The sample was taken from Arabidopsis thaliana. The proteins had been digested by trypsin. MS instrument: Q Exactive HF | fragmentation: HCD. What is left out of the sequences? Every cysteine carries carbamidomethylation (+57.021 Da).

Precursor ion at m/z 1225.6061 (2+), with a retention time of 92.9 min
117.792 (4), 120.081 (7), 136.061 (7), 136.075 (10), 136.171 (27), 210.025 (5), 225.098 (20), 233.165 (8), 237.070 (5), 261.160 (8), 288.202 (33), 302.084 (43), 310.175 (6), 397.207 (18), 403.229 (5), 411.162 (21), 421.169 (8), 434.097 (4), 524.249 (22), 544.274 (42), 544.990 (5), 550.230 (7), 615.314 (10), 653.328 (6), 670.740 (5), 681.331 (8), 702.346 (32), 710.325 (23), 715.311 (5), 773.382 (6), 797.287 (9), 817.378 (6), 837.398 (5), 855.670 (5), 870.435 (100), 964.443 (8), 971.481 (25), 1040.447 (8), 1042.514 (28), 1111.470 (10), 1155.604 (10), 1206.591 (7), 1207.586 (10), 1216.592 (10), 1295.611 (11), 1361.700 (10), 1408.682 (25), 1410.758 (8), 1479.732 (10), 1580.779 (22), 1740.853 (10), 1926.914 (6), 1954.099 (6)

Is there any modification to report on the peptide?
Modifications to report: none.

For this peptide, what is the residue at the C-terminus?
R = arginine.

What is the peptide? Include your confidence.
HSADLWGSADALAIATPPASDDLR
Posterior probability: 0.99

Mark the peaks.
y8 870.435; y2 288.202; y10 1042.514; y9 971.481; b14 1408.682; b6 710.325; b16 1580.779; b5 524.249; b4 411.162; b2 225.098; b13 1295.611; b11 1111.470; y11 1155.604; b15 1479.732; y18 1740.853; prec-H2O 2+ 1216.592; y14 1410.758; b10 1040.447; y7 773.382; y3 403.229

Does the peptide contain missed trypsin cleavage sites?
No, none.